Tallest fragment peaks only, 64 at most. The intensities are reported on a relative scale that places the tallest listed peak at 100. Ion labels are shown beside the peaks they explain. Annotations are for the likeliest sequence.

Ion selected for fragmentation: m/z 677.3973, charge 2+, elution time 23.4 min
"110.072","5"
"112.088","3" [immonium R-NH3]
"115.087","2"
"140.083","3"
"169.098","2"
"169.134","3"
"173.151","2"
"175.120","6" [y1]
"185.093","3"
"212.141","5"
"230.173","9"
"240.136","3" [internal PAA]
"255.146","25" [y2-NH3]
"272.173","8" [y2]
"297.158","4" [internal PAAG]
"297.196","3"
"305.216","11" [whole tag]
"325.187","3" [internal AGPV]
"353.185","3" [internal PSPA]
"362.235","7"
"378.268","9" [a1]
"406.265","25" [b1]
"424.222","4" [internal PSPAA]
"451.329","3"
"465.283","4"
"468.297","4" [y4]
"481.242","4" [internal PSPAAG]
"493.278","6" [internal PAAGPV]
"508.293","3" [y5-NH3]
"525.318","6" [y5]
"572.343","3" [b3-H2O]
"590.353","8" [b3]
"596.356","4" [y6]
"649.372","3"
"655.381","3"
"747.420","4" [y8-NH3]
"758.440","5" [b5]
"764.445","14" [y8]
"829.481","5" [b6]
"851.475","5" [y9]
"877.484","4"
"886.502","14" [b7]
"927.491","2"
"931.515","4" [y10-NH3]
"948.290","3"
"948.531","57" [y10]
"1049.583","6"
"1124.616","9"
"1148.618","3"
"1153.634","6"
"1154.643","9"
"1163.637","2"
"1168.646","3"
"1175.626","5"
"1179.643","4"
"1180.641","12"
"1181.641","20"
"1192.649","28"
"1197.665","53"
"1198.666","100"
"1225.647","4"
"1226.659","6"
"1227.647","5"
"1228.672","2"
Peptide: [TMTpro]-TPSPAAGPVPR 0.99
Precursor mass error: +4.7 ppm; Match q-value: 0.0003; Source protein: Inactive phospholipase C-like protein 2 (Plcl2, Q8K394); Observed mass: 1352.780 Da

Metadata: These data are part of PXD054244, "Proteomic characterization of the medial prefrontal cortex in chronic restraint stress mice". The sample was prepared from Mus musculus. Conditions of this sample: material: medial prefrontal cortex. Proteolytic enzyme: trypsin. What were the spectra measured on? Orbitrap Fusion Lumos.